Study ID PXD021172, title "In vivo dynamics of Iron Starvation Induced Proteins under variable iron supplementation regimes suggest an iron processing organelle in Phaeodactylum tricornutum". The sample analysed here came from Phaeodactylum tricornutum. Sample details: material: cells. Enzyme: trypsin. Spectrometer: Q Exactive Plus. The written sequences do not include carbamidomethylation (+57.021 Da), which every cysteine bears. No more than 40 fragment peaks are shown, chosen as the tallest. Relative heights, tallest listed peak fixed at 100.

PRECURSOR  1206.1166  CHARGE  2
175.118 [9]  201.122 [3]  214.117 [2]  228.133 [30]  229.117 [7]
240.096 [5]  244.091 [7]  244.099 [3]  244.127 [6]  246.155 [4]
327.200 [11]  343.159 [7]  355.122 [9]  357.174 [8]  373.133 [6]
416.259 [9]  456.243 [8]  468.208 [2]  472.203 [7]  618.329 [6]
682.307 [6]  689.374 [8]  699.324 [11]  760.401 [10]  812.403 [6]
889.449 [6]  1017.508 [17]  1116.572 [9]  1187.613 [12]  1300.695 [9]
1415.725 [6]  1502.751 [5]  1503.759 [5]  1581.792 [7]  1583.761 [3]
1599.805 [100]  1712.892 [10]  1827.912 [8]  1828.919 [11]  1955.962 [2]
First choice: INVEQDLPSDLAVQEAAW(ox)GLAR
Estimated confidence: strong, 90%
Calculated mass: 2410.2129 Da; Error: +2.4 ppm; Intensity explained: 95%; Bonds covered: 19 of 21; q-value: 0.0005; Organism: Phaeodactylum tricornutum; Measured neutral mass: 2410.219 Da; Order not shown by the fragments: I1-N2, G19-L20
Marked peaks:
175.118 [9] [y1]  201.122 [3] [internal VE-CO]  214.117 [2] [internal NV]  228.133 [30] [b2]  229.117 [7] [internal VE]
240.096 [5] [?]  244.091 [7] [internal QD]  244.099 [3] [?]  244.127 [6] [?]  246.155 [4] [y2]
327.200 [11] [b3]  343.159 [7] [internal NVE]  355.122 [9] [internal EQD-H2O]  357.174 [8] [internal VEQ]  373.133 [6] [internal EQD]
416.259 [9] [y4]  456.243 [8] [b4]  468.208 [2] [?]  472.203 [7] [internal VEQD]  618.329 [6] [y5]
682.307 [6] [b6-NH3]  689.374 [8] [y6]  699.324 [11] [b6]  760.401 [10] [y7]  812.403 [6] [b7]
889.449 [6] [y8]  1017.508 [17] [y9]  1116.572 [9] [y10]  1187.613 [12] [y11]  1300.695 [9] [y12]
1415.725 [6] [y13]  1502.751 [5] [y14]  1503.759 [5] [y14 iso1]  1581.792 [7] [y15-H2O]  1583.761 [3] [?]
1599.805 [100] [y15]  1712.892 [10] [y16]  1827.912 [8] [y17]  1828.919 [11] [y17 iso1]  1955.962 [2] [y18]